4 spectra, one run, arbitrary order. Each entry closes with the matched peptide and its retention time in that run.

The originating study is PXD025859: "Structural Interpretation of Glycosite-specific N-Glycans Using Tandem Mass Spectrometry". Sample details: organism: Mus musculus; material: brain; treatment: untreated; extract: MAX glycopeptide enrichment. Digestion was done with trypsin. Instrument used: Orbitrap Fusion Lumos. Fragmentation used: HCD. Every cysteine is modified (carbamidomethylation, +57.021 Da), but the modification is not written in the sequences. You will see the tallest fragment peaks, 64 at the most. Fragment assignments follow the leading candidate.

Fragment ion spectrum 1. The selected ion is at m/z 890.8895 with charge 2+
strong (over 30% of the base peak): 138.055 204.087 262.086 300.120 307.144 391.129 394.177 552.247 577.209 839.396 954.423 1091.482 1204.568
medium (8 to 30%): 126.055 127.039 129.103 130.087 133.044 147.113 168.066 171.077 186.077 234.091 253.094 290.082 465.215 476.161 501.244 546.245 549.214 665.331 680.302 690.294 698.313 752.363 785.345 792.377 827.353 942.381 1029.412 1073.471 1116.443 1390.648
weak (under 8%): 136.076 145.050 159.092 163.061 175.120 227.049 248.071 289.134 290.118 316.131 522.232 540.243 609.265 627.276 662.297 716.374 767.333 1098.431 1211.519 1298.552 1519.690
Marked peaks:
| m/z | ion |
|---|---|
| 129.103 | y1-H2O |
| 130.087 | y1-NH3 |
| 133.044 | immonium C(cam) |
| 147.113 | y1 |
| 159.092 | immonium W |
| 234.091 | a2 |
| 248.071 | int(SC) |
| 253.094 | int(HD) |
| 262.086 | b2 |
| 289.134 | y2-H2O |
| 290.082 | int(CE) |
| 290.118 | y2-NH3 |
| 307.144 | y2 |
| 316.131 | int(EW) |
| 391.129 | b3 |
| 394.177 | y3 |
| 465.215 | y4 |
| 476.161 | int(CEW) |
| 546.245 | y10 2+ |
| 549.214 | a4 |
| 552.247 | y5 |
| 577.209 | b4 |
| 662.297 | a5 |
| 665.331 | y6 |
| 690.294 | b5 |
| 752.363 | y7 |
| 827.353 | b6 |
| 839.396 | y8 |
| 942.381 | b7 |
| 954.423 | y9 |
| 1029.412 | b8 |
| 1073.471 | y10-H2O |
| 1091.482 | y10 |
| 1098.431 | b9-H2O |
| 1116.443 | b9 |
| 1204.568 | y11 |
| 1211.519 | b10-H2O |
| 1298.552 | b11-H2O |
| 1390.648 | y12 |
| 1519.690 | y13 |
Suggested sequence: TCEWIHDSSLSASCK
Reliability: 99%
Could also be: none
Eluted at 49.6 min

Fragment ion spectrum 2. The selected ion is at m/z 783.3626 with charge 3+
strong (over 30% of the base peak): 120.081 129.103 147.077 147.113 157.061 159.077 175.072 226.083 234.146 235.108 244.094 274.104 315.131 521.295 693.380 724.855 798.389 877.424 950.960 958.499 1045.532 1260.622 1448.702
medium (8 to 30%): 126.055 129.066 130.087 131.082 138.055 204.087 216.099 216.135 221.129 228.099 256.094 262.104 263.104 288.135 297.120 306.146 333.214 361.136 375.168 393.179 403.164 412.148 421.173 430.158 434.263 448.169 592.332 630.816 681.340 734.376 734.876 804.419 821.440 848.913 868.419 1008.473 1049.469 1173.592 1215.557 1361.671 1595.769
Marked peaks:
| m/z | ion |
|---|---|
| 120.081 | immonium F |
| 129.103 | y1-H2O |
| 130.087 | y1-NH3 |
| 131.082 | int(SA-CO) |
| 147.077 | a2 |
| 147.113 | y1 |
| 157.061 | b2-H2O |
| 159.077 | int(SA) |
| 175.072 | b2 |
| 216.099 | int(SQ) |
| 216.135 | y2-H2O |
| 234.146 | y2 |
| 235.108 | int(FS) |
| 244.094 | b3-H2O |
| 256.094 | int(SAD-H2O) |
| 262.104 | b3 |
| 263.104 | int(DF) |
| 274.104 | int(SAD) |
| 288.135 | int(FGT-H2O) |
| 306.146 | int(FGT) |
| 315.131 | b4-H2O |
| 333.214 | y3 |
| 361.136 | int(SSAD) |
| 393.179 | int(GTFS) |
| 421.173 | int(SADF) |
| 430.158 | b5-H2O |
| 434.263 | y4 |
| 448.169 | b5 |
| 521.295 | y5 |
| 592.332 | y6 |
| 630.816 | y12 2+ |
| 681.340 | y13 2+ |
| 693.380 | y7 |
| 724.855 | y14 2+ |
| 798.389 | y15 2+ |
| 804.419 | y8-NH3 |
| 821.440 | y8 |
| 848.913 | y16 2+ |
| 868.419 | y17-H2O 2+ |
| 877.424 | y17 2+ |
| 950.960 | y18 2+ |
| 958.499 | y9 |
| 1008.473 | y19 2+ |
| 1045.532 | y10 |
| 1173.592 | y11 |
| 1260.622 | y12 |
| 1361.671 | y13 |
| 1448.702 | y14 |
| 1595.769 | y15 |
Suggested sequence: SSSADFGTFSTSQSHQTASTVSK
Reliability: 99%
Could also be: none
Eluted at 45.5 min

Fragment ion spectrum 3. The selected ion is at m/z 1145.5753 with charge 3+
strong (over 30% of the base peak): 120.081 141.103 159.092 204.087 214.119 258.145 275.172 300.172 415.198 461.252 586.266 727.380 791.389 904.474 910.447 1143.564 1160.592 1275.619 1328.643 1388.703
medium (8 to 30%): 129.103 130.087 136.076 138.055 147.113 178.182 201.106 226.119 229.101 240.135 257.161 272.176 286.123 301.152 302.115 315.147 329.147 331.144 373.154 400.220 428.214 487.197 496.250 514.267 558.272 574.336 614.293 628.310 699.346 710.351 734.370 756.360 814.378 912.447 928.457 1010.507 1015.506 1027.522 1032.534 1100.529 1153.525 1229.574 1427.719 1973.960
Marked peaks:
| m/z | ion |
|---|---|
| 120.081 | immonium F |
| 129.103 | y1-H2O |
| 130.087 | y1-NH3 |
| 147.113 | y1 |
| 159.092 | immonium W |
| 201.106 | int(PM-CO) |
| 214.119 | int(VN) |
| 229.101 | int(PM) |
| 257.161 | y2-H2O |
| 258.145 | y2-NH3 |
| 272.176 | a2 |
| 275.172 | y2 |
| 286.123 | int(PMG) |
| 300.172 | b2 |
| 301.152 | int(VNS) |
| 302.115 | int(WD) |
| 315.147 | int(WQ) |
| 329.147 | int(DVN) |
| 331.144 | int(LGC) |
| 373.154 | int(PMGS) |
| 400.220 | int(VNSV) |
| 415.198 | b3 |
| 428.214 | int(DVNV) |
| 461.252 | y3 |
| 487.197 | int(PMGSN) |
| 514.267 | b4 |
| 574.336 | y4 |
| 586.266 | int(PMGSNV) |
| 628.310 | b5 |
| 710.351 | b6-NH3 |
| 727.380 | b6 |
| 734.370 | y5 |
| 791.389 | y6 |
| 904.474 | y7 |
| 910.447 | b8-H2O |
| 928.457 | b8 |
| 1015.506 | y8-NH3 |
| 1027.522 | b9 |
| 1032.534 | y8 |
| 1143.564 | y9-NH3 |
| 1160.592 | y9 |
| 1275.619 | y10 |
| 1388.703 | y11 |
| 1973.960 | y17 |
Suggested sequence: IWDVNVNSVVSTFPMGSNVLDQQLGCLWQK
Reliability: 99%
Could also be: none
Eluted at 107.8 min

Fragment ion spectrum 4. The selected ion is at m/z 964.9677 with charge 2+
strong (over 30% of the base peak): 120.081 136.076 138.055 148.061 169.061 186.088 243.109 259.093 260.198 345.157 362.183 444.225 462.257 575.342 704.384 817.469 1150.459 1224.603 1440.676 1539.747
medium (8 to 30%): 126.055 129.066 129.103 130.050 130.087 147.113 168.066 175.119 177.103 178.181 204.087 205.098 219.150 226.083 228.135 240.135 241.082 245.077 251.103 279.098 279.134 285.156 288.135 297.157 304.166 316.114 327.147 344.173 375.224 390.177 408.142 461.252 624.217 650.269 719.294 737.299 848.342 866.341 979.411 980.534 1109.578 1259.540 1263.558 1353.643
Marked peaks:
| m/z | ion |
|---|---|
| 120.081 | immonium F |
| 129.103 | y1-H2O |
| 130.087 | y1-NH3 |
| 136.076 | immonium Y |
| 147.113 | y1 |
| 169.061 | b2-NH3 |
| 177.103 | int(GF-CO) |
| 186.088 | b2 |
| 205.098 | int(GF) |
| 226.083 | b3-NH3 |
| 243.109 | b3 |
| 245.077 | int(ED) |
| 260.198 | y2 |
| 304.166 | int(GFV) |
| 362.183 | a4 |
| 375.224 | y3 |
| 390.177 | b4 |
| 408.142 | int(DEY) |
| 462.257 | y4 |
| 575.342 | y5 |
| 704.384 | y6 |
| 817.469 | y7 |
| 980.534 | y8 |
| 1109.578 | y9 |
| 1224.603 | y10 |
| 1353.643 | y11 |
| 1440.676 | y12 |
| 1539.747 | y13 |
Suggested sequence: GQGFVSEDEYLEISDIK
Reliability: 99%
Could also be: none
Eluted at 77.4 min